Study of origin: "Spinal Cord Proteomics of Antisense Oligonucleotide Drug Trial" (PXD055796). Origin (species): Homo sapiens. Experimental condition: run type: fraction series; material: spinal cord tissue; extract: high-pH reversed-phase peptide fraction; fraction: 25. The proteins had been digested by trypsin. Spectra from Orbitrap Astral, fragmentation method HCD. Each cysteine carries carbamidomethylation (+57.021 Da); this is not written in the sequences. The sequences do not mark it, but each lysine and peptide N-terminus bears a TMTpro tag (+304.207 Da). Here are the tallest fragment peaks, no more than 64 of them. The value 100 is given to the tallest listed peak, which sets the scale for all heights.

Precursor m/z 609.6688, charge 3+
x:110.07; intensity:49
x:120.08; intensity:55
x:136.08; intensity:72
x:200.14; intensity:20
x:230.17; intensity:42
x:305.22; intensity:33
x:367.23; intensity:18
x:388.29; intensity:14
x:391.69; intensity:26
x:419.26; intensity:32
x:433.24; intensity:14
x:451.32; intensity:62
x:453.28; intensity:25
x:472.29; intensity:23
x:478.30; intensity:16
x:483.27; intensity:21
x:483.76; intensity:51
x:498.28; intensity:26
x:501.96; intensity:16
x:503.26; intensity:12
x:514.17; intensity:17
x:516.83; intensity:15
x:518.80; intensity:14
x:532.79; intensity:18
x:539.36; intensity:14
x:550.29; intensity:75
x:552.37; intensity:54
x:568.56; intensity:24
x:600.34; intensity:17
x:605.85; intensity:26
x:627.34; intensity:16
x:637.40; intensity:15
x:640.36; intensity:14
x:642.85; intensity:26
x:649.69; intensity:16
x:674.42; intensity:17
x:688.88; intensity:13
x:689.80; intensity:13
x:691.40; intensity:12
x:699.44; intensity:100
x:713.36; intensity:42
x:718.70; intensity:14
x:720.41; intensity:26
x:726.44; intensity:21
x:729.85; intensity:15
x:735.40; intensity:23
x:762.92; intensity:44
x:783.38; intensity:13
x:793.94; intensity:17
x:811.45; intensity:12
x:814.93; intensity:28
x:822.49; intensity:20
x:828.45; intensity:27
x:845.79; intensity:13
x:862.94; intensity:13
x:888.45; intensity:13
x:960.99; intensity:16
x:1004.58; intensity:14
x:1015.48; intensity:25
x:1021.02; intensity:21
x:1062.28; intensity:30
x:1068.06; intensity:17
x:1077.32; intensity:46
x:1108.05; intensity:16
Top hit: NMYSTNIFTK, confident, 99%
Mods: only the fixed ones | Chemical formula: C70[13C]14H133N15[15N]4O23S | Order not shown by the fragments: S4-N6
What each peak is: y1 (451.32); y2 (552.37); y3 (699.44); b1 (419.26); b2 (550.29); b3 (713.36); b6 (1015.48); F immonium (120.08); Y immonium (136.08)